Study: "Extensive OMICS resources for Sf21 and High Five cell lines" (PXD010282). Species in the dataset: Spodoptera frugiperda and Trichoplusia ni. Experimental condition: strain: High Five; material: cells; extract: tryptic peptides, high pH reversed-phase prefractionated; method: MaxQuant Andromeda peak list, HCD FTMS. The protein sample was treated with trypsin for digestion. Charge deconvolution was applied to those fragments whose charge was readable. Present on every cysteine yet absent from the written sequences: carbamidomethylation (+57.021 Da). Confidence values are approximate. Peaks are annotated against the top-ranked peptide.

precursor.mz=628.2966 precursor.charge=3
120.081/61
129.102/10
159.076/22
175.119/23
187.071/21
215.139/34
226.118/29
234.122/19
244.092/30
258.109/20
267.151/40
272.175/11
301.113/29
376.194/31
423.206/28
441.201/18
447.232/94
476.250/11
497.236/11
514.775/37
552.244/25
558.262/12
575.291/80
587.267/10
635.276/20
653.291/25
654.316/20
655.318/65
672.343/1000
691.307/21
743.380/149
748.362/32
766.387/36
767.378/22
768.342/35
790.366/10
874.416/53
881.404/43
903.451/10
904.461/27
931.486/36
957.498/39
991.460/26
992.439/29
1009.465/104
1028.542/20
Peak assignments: 120.081 imm F | 159.076 AS internal | 175.119 y1 | 215.139 TL internal | 226.118 PQ internal | 244.092 DQ internal | 258.109 QE internal | 267.151 a2 | 376.194 y3 | 423.206 b3 | 447.232 y4 | 552.244 b4 | 558.262 y5-NH3 | 575.291 y5 | 653.291 b5 | 655.318 y6-NH3 | 672.343 y6 | 743.380 y7 | 748.362 b6-H2O | 874.416 y8 | 881.404 b7 | 991.460 b8-H2O | 992.439 b8-NH3 | 1009.465 b8
Top candidate: FFQETLDQMAPQASNR (prob. 99%)
Mods: none
Chemical formula: C81H123N23O27S
Calculated mass: 1881.8679 Da
Error: +0.0 ppm
Share of listed intensity explained: 81%
Cleavages seen: 11 of 15
Precursor neutral mass: 1881.868 Da
Residues the ladder does not order: F1-Q3, L6-D7, S14-N15